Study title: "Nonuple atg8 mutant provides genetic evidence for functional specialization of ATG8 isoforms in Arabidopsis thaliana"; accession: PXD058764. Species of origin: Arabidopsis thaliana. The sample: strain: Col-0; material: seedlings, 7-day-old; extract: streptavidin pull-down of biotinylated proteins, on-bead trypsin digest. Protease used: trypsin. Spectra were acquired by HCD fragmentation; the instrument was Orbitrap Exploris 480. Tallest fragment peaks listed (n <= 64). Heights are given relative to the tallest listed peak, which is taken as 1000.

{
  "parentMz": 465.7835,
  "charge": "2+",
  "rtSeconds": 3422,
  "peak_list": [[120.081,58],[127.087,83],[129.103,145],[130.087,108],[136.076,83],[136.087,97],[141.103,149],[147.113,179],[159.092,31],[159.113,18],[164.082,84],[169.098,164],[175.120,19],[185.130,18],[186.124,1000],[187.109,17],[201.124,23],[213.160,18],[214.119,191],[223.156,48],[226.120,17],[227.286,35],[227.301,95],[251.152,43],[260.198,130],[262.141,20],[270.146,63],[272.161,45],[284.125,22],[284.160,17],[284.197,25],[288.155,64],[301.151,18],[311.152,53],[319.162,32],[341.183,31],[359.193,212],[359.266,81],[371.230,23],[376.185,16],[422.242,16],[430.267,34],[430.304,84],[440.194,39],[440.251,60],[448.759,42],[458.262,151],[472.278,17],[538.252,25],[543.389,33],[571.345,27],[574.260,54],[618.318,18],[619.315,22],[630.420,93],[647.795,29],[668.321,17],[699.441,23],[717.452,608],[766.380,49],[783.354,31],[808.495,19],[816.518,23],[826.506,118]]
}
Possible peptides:
1. NVSSLAVLK, very strong, 99%
Precursor mass error: -2.3 ppm
Matched intensity: 66%
Bonds covered: 8 of 8
Neutral mass: 929.552 Da
Fragment annotation: 129.103: y1-H2O, 130.087: y1-NH3, 147.113: y1, 159.113: int. VS-CO, 169.098: int. VS-H2O, 185.130: int. LA, 186.124: a2, 187.109: int. VS, 201.124: int. SL, 213.160: int. VL, 214.119: b2, 260.198: y2, 270.146: int. SSL-H2O, 272.161: int. SLA, 284.125: b3-NH3, 284.197: int. LAV, 288.155: int. SSL, 301.151: b3, 359.193: int. SSLA, 359.266: y3, 371.230: int. SLAV, 430.304: y4, 543.389: y5, 630.420: y6, 699.441: y7-H2O, 717.452: y7, 816.518: y8